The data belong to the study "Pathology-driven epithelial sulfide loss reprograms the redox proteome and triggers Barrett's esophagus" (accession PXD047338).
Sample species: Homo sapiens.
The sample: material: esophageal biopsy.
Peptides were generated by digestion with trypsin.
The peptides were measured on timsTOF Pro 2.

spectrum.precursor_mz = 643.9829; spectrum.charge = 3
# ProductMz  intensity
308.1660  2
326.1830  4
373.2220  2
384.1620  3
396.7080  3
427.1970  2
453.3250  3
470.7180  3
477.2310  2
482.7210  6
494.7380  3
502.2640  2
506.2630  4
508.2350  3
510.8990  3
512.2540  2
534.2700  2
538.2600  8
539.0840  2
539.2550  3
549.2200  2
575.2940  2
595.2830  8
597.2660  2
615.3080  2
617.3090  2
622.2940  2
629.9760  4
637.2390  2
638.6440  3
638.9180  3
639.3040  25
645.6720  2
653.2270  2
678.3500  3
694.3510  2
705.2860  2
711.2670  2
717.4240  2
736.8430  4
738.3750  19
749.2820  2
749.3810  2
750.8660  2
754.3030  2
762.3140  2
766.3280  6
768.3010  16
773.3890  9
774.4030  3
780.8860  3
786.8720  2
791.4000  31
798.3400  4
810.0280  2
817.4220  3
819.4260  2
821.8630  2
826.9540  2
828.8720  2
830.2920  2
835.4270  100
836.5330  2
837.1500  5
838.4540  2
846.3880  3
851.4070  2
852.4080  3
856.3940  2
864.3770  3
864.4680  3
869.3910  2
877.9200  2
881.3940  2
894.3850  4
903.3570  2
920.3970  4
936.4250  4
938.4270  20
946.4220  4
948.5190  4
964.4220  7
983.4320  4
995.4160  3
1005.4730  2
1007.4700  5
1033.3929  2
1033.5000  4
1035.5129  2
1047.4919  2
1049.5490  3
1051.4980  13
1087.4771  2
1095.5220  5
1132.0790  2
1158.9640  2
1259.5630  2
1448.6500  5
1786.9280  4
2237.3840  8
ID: LATQSNEITIPVTFESR plus an aluminium ion in place of three protons (+23.958 Da), site not determined
Estimated confidence: fairly high, 90%
Protein: Heat shock protein beta-1 (HSPB1, P04792)
Position in protein: 172-188
Neutral mass: 1928.927 Da
Assignments: VTFE internal = 477.23, y4+ = 538.26, b6+ = 615.31, y5+ = 639.30, y6+ = 738.38, b7+ = 768.30, y7-H2O+ = 817.42, y7+ = 835.43, b8-NH3+ = 864.38, b8+ = 881.39, y8+ = 948.52, b9-H2O+ = 964.42, y9+ = 1049.55, b10+ = 1095.52